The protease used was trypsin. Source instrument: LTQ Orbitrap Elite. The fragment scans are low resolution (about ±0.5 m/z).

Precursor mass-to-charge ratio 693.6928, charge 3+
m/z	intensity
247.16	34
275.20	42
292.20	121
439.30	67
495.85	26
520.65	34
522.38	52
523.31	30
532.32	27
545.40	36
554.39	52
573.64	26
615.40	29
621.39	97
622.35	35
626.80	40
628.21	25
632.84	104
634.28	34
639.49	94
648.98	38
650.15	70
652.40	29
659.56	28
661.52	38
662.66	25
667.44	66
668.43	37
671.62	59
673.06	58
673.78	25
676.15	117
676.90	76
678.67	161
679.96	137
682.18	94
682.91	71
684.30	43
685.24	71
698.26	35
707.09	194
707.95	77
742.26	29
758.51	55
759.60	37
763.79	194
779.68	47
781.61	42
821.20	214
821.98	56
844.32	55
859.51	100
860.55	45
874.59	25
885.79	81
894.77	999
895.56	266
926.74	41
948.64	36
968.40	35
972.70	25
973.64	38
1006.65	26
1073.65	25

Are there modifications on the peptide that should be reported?
None to report.

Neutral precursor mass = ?
Multiplying (m/z − 1.00728) by 3 gives a neutral mass of 2078.057 Da.

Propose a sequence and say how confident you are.
- YKFDLGGPQTLTHVEAFR - 0.99

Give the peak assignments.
{"b2-NH3": 275.20, "b2": 292.20, "b3": 439.30, "y4": 522.38, "y5": 621.39, "y5 M+1": 622.35, "y17(3+) or a5": 639.49, "b12(2+)": 661.52, "b5": 667.44, "b5 M+1": 668.43, "y12(2+)": 678.67, "y13(2+)": 707.09, "y6": 758.51, "y14(2+)": 763.79, "y15(2+)": 821.20, "y7": 859.51, "y16(2+)": 894.77, "y8": 972.70, "b9": 1006.65, "y9": 1073.65}